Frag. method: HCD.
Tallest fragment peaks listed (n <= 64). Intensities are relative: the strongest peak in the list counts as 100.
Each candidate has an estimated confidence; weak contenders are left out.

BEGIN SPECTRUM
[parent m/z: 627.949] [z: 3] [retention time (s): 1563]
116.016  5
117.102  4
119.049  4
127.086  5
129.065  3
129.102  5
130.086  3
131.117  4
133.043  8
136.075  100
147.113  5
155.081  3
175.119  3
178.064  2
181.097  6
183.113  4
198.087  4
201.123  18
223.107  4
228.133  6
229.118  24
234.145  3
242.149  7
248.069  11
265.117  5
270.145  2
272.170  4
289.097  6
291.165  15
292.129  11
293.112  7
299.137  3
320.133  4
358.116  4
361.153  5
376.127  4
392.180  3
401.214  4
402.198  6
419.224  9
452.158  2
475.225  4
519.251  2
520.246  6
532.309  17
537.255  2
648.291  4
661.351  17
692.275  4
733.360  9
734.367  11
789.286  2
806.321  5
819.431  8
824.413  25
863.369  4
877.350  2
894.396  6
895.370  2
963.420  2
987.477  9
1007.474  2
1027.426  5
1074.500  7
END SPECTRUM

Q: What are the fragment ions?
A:
y1	147.11
y2	234.15
y3	291.17
y4	419.22
y5	532.31
y6	661.35
y7	824.41
y8	987.48
y9	1074.50
b2	229.12
b3	392.18
b4	520.25
b7	895.37
y1-H2O	129.10
y1-NH3	130.09
y4-H2O	401.21
y4-NH3	402.20
b7-H2O	877.35
a2	201.12
internal LQ	242.15
internal EY-CO	265.12
internal QC[+57.0215]	289.10
internal YQ	292.13
internal EY	293.11
internal C[+57.0215]QS-H2O	358.12
internal C[+57.0215]QS	376.13
internal YQC[+57.0215]	452.16
imm(C(cam))	133.04
imm(Y)	136.08

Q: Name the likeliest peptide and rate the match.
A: VEYQC[+57.0215]QSYYELQGSK
Est. probability: 99%

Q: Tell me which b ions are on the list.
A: b2, b3, b4 and b7.

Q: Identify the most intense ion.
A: Assignment for m/z 136.075: imm(Y), i.e. the immonium ion of tyrosine.